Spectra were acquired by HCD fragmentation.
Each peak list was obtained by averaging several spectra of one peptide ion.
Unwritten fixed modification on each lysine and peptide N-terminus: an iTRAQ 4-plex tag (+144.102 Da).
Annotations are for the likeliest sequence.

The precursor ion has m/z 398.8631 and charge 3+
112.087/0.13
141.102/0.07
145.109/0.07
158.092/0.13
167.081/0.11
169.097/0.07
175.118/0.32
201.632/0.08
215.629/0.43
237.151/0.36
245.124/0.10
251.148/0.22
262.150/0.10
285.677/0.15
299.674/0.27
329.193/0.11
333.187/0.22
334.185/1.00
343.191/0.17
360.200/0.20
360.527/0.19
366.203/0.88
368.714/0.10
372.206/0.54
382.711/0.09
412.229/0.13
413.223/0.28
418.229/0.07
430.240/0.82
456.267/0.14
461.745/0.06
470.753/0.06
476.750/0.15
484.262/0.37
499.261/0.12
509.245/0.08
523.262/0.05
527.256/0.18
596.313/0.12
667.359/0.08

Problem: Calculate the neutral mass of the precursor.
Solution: Taking the proton mass 1.00728 off the m/z and then multiplying by 3 gives 1193.567 Da.

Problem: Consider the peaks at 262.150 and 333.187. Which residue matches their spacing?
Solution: The gap equals 71.037 and corresponds to alanine (A), which has a residue mass of 71.037.

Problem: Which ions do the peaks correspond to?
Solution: imm R-17 = 112.09; internal-AP-28 = 141.10; tag ion = 145.11; y1-17 = 158.09; internal-AP = 169.10; y1 = 175.12; b2^2 = 215.63; y2-17 = 245.12; b3^2 = 251.15; y2 = 262.15; b4^2 = 299.67; y3 = 333.19; b5-98^2 = 334.19; p-98^3 = 366.20; b6-98^2 = 382.71; y4-18 = 412.23; b2-17 = 413.22; b7-98^2 = 418.23; b8-98^2 = 461.75; b3-17 = 484.26; y5-98 = 499.26; y6-98 = 596.31; b5-98 = 667.36

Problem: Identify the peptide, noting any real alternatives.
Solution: ERAPS(ph)PASR
Match probability: 99%
Could also be: -